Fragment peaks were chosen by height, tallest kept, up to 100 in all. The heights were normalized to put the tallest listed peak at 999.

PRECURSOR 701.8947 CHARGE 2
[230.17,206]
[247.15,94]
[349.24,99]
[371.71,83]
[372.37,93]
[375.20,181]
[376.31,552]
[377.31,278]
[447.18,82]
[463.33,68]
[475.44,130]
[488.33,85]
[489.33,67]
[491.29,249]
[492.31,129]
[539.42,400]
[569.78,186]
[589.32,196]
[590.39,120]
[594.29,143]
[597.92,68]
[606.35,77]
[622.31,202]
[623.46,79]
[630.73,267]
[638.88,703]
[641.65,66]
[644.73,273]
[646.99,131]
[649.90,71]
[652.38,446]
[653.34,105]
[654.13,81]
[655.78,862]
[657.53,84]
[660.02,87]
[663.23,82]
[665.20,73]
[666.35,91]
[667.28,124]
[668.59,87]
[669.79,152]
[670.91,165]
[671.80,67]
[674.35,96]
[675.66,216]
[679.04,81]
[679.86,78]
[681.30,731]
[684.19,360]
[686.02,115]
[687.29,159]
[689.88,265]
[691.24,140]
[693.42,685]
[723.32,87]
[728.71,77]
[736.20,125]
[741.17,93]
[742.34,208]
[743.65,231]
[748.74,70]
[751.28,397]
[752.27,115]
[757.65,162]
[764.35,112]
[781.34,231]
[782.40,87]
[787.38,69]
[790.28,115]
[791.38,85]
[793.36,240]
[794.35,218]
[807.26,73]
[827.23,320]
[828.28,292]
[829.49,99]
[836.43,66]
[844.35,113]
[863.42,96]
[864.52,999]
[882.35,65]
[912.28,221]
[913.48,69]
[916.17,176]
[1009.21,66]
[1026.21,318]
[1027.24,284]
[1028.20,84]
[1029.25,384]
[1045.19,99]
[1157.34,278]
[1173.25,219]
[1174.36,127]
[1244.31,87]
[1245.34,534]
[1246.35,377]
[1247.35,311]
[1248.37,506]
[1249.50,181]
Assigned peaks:
376.31 → y1 +K[+229.1629]
539.42 → y2 +Y
652.38 → y3 +L
781.34 → y4 +E
1026.21 → y6 +NM
491.29 → b2 +[+229.1629]-FN
622.31 → b3 +M
751.28 → b4 +E
864.52 → b5 +L
349.24 → a1
463.33 → a2
594.29 → a3
836.43 → a5
623.46 → b3 M+1
653.34 → y3 M+1
752.27 → b4 M+1
782.40 → y4 M+1
Top candidate: [+229.1629]-FNMELYK[+229.1629] (0.99)
Elemental formula: C60[13C]8H105N11[15N]2O16S
Calculated mass: 1401.7732 Da
Precursor error: +1.2 ppm
Intensity explained: 23%
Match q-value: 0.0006
From protein: Netrin-1 (NTN1, O95631)
Location: 352-358
Species: Homo sapiens
Stretches of unproven order: none

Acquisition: Sample origin: Homo sapiens. The peptides come from proteins digested with trypsin. MS instrument: Orbitrap Fusion | fragmentation: CID. Fragment masses are of low resolution, good to about 0.5 m/z.